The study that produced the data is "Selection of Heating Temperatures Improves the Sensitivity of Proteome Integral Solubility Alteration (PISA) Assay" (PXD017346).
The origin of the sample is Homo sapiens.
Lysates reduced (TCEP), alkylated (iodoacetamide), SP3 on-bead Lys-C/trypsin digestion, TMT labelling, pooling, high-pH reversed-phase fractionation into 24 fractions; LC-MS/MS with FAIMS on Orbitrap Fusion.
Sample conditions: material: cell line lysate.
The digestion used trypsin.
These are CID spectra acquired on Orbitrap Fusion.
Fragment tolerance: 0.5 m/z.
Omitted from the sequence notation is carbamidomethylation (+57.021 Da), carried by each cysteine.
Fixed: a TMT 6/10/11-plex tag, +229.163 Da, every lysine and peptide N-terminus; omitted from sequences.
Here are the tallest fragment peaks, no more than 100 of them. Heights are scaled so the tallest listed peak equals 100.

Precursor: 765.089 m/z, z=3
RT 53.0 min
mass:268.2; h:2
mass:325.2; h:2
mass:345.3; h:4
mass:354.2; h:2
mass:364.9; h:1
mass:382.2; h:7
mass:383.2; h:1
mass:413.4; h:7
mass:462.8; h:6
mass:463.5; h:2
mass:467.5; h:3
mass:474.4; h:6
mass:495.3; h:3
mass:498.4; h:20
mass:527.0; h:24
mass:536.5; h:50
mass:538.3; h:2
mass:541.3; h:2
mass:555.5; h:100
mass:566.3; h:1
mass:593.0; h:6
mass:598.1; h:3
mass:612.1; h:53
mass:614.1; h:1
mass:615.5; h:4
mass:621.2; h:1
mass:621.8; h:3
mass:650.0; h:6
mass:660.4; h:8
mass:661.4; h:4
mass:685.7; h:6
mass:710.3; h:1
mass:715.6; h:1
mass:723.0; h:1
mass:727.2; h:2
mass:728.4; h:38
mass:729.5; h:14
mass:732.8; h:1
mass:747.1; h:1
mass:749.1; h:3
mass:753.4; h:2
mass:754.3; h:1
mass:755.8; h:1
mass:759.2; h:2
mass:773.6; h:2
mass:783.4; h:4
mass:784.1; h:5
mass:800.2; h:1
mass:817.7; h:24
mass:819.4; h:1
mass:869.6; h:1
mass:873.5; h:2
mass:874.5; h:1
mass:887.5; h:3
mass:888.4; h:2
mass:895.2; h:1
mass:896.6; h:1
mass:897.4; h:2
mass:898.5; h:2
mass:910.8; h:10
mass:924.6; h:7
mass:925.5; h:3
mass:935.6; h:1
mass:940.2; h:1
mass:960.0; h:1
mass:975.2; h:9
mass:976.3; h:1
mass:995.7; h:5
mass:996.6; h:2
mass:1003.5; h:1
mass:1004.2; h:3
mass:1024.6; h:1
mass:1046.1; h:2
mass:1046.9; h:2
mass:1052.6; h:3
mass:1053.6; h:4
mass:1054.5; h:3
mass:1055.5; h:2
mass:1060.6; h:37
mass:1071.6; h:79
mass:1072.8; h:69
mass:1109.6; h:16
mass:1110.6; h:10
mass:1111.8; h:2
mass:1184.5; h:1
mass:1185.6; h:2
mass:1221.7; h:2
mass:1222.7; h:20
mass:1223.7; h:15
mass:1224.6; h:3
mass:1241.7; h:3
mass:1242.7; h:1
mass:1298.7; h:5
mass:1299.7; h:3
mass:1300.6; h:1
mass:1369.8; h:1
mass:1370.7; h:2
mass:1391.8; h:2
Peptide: EGQALPVAGGLPSNLWEGLR
How sure: 0.99
Other possibilities: none
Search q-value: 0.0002 | Protein match: Speckle targeted PIP5K1A-regulated poly(A) polymerase (TUT1, Q9H6E5) | Neutral mass: 2292.245 Da | Residues the ladder does not order: E1-A4, P6-V7, P12-S13, N14-L15, G18-L19
Marked peaks: 555.5 b10^2+; 1071.6 y9; 612.1 b11^2+; 536.5 y9^2+; 728.4 b5; 1060.6 b19^2+; 817.7 b15^2+; 527.0 b9^2+; 1222.7 b11; 498.4 b8^2+; 1109.6 b10; 1223.7 b11 13C; 729.5 b5 13C; 1110.6 b10 13C; 910.8 b16^2+; 975.2 b17^2+; 660.4 y5; 924.6 b7; 474.4 y4; 650.0 y12^2+; 685.7 y13^2+; 593.0 y10^2+; 995.7 b8; 1298.7 y12; 345.3 y3; 615.5 b4; 661.4 y5 13C; 1053.6 y9-H2O; 783.4 y15^2+; 1299.7 y12 13C; 925.5 b7 13C; 887.5 y7; 1052.6 b9; 1241.7 y11; 996.6 b8 13C; 888.4 y7 13C; 1369.8 y13; 1242.7 y11 13C